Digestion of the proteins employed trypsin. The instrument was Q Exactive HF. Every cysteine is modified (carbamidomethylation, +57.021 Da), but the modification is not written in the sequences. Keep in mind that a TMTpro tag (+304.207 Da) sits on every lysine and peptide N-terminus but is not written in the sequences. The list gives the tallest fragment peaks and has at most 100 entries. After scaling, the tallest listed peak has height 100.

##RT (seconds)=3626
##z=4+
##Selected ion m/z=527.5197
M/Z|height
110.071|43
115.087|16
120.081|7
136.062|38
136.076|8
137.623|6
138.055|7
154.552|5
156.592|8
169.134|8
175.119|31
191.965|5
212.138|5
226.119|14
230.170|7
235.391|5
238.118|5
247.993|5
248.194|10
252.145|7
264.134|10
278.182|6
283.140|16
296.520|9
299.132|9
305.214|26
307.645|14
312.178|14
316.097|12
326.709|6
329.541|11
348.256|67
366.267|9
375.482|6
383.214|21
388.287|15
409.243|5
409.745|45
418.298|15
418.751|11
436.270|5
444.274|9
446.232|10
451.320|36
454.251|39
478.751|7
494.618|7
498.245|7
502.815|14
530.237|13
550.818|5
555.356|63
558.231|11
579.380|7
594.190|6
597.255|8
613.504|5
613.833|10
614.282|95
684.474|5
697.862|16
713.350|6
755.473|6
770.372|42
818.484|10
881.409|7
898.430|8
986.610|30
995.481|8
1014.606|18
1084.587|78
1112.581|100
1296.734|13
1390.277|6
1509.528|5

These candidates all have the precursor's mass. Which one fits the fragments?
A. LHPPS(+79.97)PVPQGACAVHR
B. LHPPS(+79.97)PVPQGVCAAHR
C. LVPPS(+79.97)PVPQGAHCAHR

LHPPS(+79.97)PVPQGVCAAHR, option B.

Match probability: 99%
Identified fragments:
mz,ion
175.12,y1
312.18,y2
156.59,y2(2+)
383.21,y3
454.25,y4
614.28,y5
307.65,y5(2+)
713.35,y6
770.37,y7
898.43,y8
995.48,y9
498.25,y9(2+)
418.30,b1
555.36,b2
278.18,b2(2+)
326.71,b3(2+)
1112.58,b7
697.86,b10(2+)
597.26,y5-17
299.13,y5-17(2+)
881.41,y8-17
818.48,b5-98
409.75,b5-98(2+)
1014.61,b7-98
1296.73,b10-98
1084.59,a7
226.12,int PQ
283.14,int PQG
558.23,int PPS(+79.97)PV
110.07,immonium H
305.21,cleaved tag